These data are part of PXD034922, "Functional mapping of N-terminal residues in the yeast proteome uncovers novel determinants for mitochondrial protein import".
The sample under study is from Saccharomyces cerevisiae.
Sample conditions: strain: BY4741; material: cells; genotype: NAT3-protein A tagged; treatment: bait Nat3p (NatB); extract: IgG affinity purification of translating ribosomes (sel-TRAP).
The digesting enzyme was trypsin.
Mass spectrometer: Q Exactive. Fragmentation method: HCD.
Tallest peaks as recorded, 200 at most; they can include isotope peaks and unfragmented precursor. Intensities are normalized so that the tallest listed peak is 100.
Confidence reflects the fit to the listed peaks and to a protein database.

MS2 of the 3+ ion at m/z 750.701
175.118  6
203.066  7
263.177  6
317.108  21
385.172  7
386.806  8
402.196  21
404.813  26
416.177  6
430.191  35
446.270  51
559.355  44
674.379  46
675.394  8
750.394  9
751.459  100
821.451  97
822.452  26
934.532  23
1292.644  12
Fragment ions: y1 +R (175.118) | y4 +GLT (446.270) | y5 +L (559.355) | y6 +D (674.379) | y7 +F (821.451) | y8 +L (934.532) | y11 +DDQ (1292.644) | b2 +SD (203.066) | b3 +N (317.108) | b4 +I (430.191) | a4 (402.196) | int. DSNV (416.177) | y7 M+1 (822.452)
Likeliest peptide: SDNILDSNVDDQLFDLGLTR
How sure: 0.99
Elemental formula: C95H152N26O37 | Calculated monoisotopic mass: 2249.0812 Da | Matched intensity: 71% | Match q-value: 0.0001 | Protein: Nuclear division defective protein 1 (NDD1, Q08887) | Location: 386-405 | Protein's organism: Saccharomyces cerevisiae | Precursor neutral mass: 2249.081 Da